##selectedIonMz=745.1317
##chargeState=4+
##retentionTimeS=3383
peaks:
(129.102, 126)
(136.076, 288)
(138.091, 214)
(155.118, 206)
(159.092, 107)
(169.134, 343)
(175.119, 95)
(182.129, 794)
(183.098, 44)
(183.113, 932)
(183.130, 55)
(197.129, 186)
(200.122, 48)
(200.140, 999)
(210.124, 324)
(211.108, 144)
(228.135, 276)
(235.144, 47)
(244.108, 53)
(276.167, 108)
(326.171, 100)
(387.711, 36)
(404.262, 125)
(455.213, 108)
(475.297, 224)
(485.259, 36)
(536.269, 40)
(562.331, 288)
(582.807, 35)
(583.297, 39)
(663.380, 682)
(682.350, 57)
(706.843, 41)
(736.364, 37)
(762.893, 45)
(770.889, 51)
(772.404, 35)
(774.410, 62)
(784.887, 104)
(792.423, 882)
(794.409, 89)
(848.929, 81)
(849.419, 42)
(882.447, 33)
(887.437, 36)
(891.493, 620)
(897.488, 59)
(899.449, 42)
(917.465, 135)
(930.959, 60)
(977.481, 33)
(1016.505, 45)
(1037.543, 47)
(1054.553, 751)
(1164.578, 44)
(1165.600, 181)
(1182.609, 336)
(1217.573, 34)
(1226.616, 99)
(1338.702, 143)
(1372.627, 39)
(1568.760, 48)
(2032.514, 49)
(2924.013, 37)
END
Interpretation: QVPVEEARSKAEEWGVQYVETSAKTR, probability 0.99
Molecular formula: C129H205N37O44
Calculated monoisotopic mass: 2976.4941 Da
Precursor mass error: +1.2 ppm
Protein's organism: Homo sapiens
Observed mass: 2976.498 Da
Order taken from the database: Q1-V2, P3-E13, G15-V16
Fragment ions: immonium Y at 136.076 | immonium W at 159.092 | VP-CO internal at 169.134 | y1 at 175.119 | VP internal at 197.129 | a2 at 200.140 | b2-H2O at 210.124 | b2-NH3 at 211.108 | b2 at 228.135 | WG internal at 244.108 | y2 at 276.167 | PVE internal at 326.171 | y7-H2O++ at 387.711 | y3 at 404.262 | PVEE internal at 455.213 | y4 at 475.297 | b5-NH3 at 536.269 | y5 at 562.331 | y10-H2O++ at 582.807 | y10-NH3++ at 583.297 | y6 at 663.380 | PVEEAR internal at 682.350 | y13++ at 762.893 | y7-H2O at 774.410 | y7 at 792.423 | y8 at 891.493 | y24+++ at 917.465 | y9 at 1054.553 | y10 at 1182.609 | y12 at 1338.702

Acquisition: The sample was sourced from Homo sapiens. The protein sample was treated with trypsin for digestion. Spectra were acquired by HCD fragmentation.